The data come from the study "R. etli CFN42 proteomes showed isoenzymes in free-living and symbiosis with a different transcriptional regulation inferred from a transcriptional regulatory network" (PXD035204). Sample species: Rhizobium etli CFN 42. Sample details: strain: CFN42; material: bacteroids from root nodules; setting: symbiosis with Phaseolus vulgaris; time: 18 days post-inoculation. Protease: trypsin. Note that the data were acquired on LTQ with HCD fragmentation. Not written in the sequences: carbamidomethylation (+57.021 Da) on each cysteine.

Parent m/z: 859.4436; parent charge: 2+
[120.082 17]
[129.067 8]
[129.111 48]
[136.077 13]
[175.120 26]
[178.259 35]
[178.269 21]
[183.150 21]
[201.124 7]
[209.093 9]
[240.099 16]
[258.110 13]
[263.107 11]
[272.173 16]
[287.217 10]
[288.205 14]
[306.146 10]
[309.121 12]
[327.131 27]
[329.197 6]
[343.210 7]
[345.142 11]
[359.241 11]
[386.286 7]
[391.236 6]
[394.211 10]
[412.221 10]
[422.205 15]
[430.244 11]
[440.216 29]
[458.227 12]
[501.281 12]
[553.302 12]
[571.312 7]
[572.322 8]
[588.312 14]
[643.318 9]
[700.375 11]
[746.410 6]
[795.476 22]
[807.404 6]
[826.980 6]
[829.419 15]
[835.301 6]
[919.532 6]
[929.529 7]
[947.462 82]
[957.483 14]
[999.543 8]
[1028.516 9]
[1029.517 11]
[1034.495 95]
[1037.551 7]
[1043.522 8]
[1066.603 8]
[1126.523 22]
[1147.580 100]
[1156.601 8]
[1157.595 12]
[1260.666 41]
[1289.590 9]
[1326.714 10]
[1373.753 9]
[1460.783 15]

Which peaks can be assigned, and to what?
F immonium = 120.082, y1 = 175.120, int(SL) = 201.124, b2-H2O = 240.099, b2 = 258.110, y2 = 288.205, b3-H2O = 327.131, b3 = 345.142, y3 = 359.241, b4-H2O = 440.216, b4 = 458.227, b5-H2O = 553.302, b5 = 571.312, y5 = 588.312, y8 = 947.462, y9 = 1034.495, y10 = 1147.580, y11 = 1260.666, y12 = 1373.753, y13 = 1460.783

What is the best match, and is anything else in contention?
EQSLILSPFDNDAIR (confidence 99%)